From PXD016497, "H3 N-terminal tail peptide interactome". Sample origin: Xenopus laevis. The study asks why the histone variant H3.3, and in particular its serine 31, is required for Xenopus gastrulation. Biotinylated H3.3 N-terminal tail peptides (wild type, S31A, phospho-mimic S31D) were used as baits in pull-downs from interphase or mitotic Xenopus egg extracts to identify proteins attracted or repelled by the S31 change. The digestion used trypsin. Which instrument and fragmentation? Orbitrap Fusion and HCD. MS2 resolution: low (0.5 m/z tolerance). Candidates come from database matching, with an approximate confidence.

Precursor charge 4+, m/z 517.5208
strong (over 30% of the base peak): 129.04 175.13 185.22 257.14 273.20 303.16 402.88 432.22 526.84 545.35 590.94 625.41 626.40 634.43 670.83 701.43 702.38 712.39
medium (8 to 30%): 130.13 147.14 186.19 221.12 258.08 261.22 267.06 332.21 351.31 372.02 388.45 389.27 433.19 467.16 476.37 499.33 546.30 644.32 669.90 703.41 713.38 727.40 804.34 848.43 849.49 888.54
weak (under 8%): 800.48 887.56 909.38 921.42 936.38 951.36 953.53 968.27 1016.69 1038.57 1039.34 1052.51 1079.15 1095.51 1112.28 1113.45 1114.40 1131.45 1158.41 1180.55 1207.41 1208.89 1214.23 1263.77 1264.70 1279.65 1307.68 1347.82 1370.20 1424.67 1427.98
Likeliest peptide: HEEAISHFTQSVGVIEKR [0.99]
Calculated monoisotopic mass: 2066.0545 Da
Precursor error: -0.2 ppm
Intensity explained: 61%
Bond coverage: 13 of 17
Annotated peaks:
175.13  y1+
267.06  b2+
273.20  y4++
303.16  y2+
351.31  y6++
402.88  b7++
432.22  y3+
433.19  y3+ 13C
467.16  b4+
476.37  b8++
499.33  y9-H2O++
526.84  b9++
545.35  y4+
546.30  y4+ 13C
590.94  b10++
625.41  b11-H2O++
634.43  b11++
644.32  y5+
701.43  y6+
702.38  y6+ 13C
712.39  b13++
800.48  y7+
804.34  b7+
887.56  y8+
951.36  b8+
1052.51  b9+
1180.55  b10+
1263.77  y11+